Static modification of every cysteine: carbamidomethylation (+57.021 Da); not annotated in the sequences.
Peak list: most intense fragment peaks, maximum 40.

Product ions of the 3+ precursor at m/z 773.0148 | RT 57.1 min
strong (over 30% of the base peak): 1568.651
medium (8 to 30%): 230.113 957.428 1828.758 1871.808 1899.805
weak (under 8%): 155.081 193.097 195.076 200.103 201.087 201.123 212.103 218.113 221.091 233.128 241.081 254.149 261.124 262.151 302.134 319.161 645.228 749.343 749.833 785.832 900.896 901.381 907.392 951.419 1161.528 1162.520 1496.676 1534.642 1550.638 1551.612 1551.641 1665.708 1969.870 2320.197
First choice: GYFEDRRPSANCDPYAVTQA
Posterior probability: 90%
Modifications: only the fixed ones
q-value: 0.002
Order taken from the database: G1-Y2, F3-D13, Q19-A20
Annotation: {"y2": 218.113, "y3": 319.161, "b2": 221.091, "b13": 1568.651, "b14": 1665.708, "b15": 1828.758, "b16": 1899.805, "y2-H2O": 200.103, "y2-NH3": 201.087, "y3-NH3": 302.134, "b10-NH3": 1162.520, "b13-H2O": 1550.638, "a2": 193.097, "a16": 1871.808, "internal VT": 201.123, "internal TQ-H2O": 212.103, "internal TQ": 230.113, "internal PY-CO": 233.128, "internal PY": 261.124, "internal PSANCD": 645.228, "b13-H2O isotope": 1551.641}

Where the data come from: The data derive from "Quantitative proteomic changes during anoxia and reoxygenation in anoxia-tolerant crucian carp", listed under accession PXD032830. The study asks how the proteome of the anoxia-tolerant crucian carp responds to anoxia and reoxygenation. Brain, heart and liver from fish kept in normoxia, five days of anoxia, or five days of anoxia plus one day of reoxygenation (six fish per group) were analysed by label-free proteomics. Proteolytic enzyme: trypsin. Measurements were performed with Q Exactive as the instrument.